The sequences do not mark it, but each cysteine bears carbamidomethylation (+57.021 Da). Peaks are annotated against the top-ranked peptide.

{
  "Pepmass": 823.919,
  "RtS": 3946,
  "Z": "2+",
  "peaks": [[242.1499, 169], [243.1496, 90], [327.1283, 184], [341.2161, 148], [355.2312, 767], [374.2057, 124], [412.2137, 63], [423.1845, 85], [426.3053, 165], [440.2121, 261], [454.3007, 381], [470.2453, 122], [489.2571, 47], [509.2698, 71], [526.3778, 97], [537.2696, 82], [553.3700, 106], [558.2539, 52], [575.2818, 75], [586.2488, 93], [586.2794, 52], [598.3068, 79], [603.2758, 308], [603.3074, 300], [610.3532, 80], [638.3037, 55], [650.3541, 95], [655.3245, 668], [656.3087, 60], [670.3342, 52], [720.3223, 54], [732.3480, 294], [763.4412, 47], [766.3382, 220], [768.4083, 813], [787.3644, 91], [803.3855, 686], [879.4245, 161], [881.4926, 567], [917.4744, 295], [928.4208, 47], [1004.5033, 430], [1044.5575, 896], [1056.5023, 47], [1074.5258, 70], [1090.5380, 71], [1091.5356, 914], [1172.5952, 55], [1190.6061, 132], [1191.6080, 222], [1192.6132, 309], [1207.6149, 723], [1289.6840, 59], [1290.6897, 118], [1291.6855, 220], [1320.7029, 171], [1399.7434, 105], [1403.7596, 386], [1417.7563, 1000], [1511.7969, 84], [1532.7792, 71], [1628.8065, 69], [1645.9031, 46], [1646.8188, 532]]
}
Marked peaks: y12 1417.7563, y9 1044.5575, y7 768.4083, y10 1207.6149, y6 655.3245, y8 881.4926, prec 1646.8188, b5 603.2758, b4 440.2121, b6 766.3382, b3 327.1283, y11 1320.7029, b7 879.4245, PLY internal 374.2057, y4 470.2453, y12-H2O 1399.7434, PLYYI internal 650.3541, b5-NH3 586.2488, b4-NH3 423.1845, PLYY internal 537.2696, y5 598.3068, a5 575.2818, y13 1532.7792, y6-NH3 638.3037, PLYYII internal 763.4412
Candidates:
- NDPLYYIIGQHSAR (confident)
Modified residues: none
Theoretical neutral mass: 1645.8213 Da
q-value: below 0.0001
Residues whose order the peaks leave open: H11-R14

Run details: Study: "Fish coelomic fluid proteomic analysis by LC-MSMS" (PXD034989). Digest: trypsin. The measurements were made on timsTOF Pro.